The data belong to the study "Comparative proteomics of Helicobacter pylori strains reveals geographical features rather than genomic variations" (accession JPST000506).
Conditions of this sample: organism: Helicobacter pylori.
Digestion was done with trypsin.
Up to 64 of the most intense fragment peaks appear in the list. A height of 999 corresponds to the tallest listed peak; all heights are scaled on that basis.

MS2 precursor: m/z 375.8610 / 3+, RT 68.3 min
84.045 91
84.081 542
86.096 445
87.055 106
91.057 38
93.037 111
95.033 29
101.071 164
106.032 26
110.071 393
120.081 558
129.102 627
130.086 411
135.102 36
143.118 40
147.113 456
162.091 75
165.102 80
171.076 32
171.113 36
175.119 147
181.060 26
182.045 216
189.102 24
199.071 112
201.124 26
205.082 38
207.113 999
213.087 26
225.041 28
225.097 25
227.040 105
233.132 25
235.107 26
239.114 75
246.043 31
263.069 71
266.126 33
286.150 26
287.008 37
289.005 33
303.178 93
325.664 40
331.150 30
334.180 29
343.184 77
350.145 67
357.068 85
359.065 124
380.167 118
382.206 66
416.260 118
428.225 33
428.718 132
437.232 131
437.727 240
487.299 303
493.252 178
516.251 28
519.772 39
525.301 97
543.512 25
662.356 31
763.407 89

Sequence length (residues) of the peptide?
9 residues long.

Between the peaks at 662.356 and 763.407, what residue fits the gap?
Taking the difference yields 101.051, in agreement with threonine (T), residue mass 101.048.

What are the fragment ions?
147.113 y1+ +K; 525.301 y4+ +SYK; 662.356 y5+ +H; 763.407 y6+ +T; 382.206 y6++; 519.772 y8++ +FQ; 235.107 b2+ +SF; 129.102 y1-H2O+; 130.086 y1-NH3+; 437.232 y7-H2O++; 437.727 y7-NH3++; 207.113 a2+; 225.097 internal HS; 239.114 internal TH; 516.251 internal HSYK; 84.045 Q-NH3 immonium; 84.081 K-NH3 immonium; 101.071 Q immonium; 110.071 H immonium; 120.081 F immonium

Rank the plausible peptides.
SFQTHSYKK (confidence 0.99)

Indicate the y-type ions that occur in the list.
y1, y4, y5, y6 and y8.

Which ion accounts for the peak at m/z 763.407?
The peak at m/z 763.407 comes from y6+, that is, the last 6 residues (THSYKK), charge 1+.

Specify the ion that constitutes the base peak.
For m/z 207.113, the assignment is a2+: the first 2 residues (SF), charge 1+, minus CO.